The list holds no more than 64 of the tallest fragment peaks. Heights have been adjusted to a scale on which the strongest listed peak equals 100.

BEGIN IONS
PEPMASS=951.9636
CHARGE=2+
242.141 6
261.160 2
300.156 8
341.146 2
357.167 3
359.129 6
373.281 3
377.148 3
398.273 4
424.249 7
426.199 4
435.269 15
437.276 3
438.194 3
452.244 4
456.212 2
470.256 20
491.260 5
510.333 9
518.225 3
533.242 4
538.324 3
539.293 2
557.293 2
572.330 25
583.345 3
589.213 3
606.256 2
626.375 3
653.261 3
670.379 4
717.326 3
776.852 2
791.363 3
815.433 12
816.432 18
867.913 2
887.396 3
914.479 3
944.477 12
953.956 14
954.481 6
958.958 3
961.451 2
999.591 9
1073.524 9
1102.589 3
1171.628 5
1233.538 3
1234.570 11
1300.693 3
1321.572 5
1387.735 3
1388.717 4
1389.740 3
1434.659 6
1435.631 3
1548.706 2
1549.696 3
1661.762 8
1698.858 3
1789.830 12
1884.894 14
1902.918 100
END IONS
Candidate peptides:
- LGALDLSC[Carbamidomethyl]EEGWHLFR, 0.99
Modifications: carbamidomethylation on C8; Theoretical neutral mass: 1901.9094 Da; Protein match: Spermidine/spermine N(1)-acetyltransferase-like protein 1 (Satl1, Q9D5N8); Taxon: Mus musculus; Residues whose order the peaks leave open: G2-A3, G11-W12, F15-R16
Fragment assignments: 300.156 [internal ALD], 435.269 [y3], 452.244 [b5-H2O], 470.256 [b5], 572.330 [y4], 583.345 [b6], 670.379 [b7], 717.326 [y11^2+], 791.363 [b14^2+], 815.433 [y6], 944.477 [y7], 1073.524 [y8], 1233.538 [y9], 1548.706 [y12], 1549.696 [y12 iso1], 1661.762 [y13], 1789.830 [y15], 1902.918 [prec]

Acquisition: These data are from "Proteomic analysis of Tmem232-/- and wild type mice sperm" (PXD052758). Sample source (organism): Mus musculus. enzyme=trypsin. Acquired on timsTOF Pro. Fragment m/z values are singly charged equivalents where a charge could be assigned, and as recorded otherwise.